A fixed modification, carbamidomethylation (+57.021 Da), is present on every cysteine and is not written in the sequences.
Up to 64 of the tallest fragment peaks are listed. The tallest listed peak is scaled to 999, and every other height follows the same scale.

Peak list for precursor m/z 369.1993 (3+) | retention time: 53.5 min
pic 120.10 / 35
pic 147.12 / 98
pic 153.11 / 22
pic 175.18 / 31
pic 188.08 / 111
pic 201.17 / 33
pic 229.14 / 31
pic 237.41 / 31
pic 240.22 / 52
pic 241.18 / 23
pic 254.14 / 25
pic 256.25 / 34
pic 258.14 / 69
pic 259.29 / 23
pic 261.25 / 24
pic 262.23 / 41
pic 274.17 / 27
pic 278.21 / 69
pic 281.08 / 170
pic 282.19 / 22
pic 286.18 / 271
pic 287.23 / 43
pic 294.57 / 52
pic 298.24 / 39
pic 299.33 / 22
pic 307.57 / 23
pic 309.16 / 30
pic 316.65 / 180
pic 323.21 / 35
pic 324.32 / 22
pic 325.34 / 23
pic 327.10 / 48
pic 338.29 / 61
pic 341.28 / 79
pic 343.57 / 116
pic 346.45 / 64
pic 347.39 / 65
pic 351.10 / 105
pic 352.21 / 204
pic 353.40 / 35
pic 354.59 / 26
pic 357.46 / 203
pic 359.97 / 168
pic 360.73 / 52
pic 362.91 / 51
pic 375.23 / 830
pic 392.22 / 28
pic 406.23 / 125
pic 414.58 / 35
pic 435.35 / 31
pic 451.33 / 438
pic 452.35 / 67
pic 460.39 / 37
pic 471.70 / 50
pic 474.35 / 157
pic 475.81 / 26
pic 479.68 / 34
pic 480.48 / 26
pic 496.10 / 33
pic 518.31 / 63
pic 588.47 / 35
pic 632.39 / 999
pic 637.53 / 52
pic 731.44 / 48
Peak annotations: y1+ +K 147.12; y2+ +M 278.21; y3+ +P 375.23; y3++ 188.08; y4+ +V 474.35; b2+ +RV 256.25; b4+ +DF 518.31; b5+ +N 632.39; b5++ 316.65; b6+ +V 731.44; y6-NH3++ 359.97; b6-H2O++ 357.46; imm. F 120.10
Peptide: RVDFNVPMK
Posterior probability: 99%
Modifications: none | Chemical formula: C49H80N14O13S | Theoretical neutral mass: 1104.5750 Da | Precursor mass error: +1.0 ppm | Matched intensity: 49% | Bonds covered: 6 of 8 | Source protein: Phosphoglycerate kinase (pgk, P40924) | Protein positions: 19-27 | Species: Bacillus subtilis | Cleavage: one end was not made by the enzyme | Stretches of unproven order: R1-V2, D3-F4

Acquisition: Species of origin: Bacillus subtilis subsp. subtilis str. 168. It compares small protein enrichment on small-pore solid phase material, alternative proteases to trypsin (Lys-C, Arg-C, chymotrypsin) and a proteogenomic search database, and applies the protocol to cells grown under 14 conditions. Recorded for this sample: strain: 168 trp+; material: cells; extract: trypsin digest; method: LTQ Orbitrap Elite, CID. Cleaved with trypsin. MS/MS fragmentation: CID. Low-resolution MS/MS; allow 0.5 m/z on fragment masses.